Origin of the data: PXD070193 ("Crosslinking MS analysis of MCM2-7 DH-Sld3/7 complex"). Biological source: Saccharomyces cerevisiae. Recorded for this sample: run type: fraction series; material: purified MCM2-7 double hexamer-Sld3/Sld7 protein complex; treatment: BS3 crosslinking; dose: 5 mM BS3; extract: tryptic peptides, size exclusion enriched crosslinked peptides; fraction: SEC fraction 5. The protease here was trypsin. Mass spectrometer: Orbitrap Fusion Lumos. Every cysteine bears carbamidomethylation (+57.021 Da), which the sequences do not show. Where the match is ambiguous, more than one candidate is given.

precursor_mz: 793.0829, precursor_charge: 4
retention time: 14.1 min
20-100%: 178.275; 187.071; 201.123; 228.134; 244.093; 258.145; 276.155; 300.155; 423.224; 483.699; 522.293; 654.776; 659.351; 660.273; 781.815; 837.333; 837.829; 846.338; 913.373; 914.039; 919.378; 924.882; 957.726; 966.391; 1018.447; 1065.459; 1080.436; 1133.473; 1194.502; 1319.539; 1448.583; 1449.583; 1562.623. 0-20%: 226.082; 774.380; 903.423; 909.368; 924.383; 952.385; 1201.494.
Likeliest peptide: ADINPEEHSNSGAGVENEGEDDEDHVFEK [0.99]
PTMs: none
Monoisotopic mass: 3168.3028 Da
Explained intensity: 71%
Backbone bonds with an ion: 17 of 28
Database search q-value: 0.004
Protein: DNA replication licensing factor MCM3 (MCM3, P24279)
Location: 596-624
Neutral mass: 3168.302 Da
Specificity: one end was not made by the enzyme
Labelled peaks: 187.07: b2 | 226.08: EN-H2O internal | 228.13: IN internal | 244.09: EN internal | 258.15: y2-H2O | 276.16: y2 | 300.16: b3 | 423.22: y3 | 522.29: y4 | 659.35: y5 | 660.27: y11++ | 774.38: y6 | 781.82: y13++ | 837.33: y14-H2O++ | 837.83: y14-NH3++ | 846.34: y14++ | 903.42: y7 | 919.38: y25+++ | 924.38: y16++ | 924.88: y16++ M+1 | 1018.45: y8 | 1080.44: y20-NH3++ | 1133.47: y9 | 1194.50: b11 | 1319.54: y11 | 1448.58: y12 | 1449.58: y12 M+1 | 1562.62: y13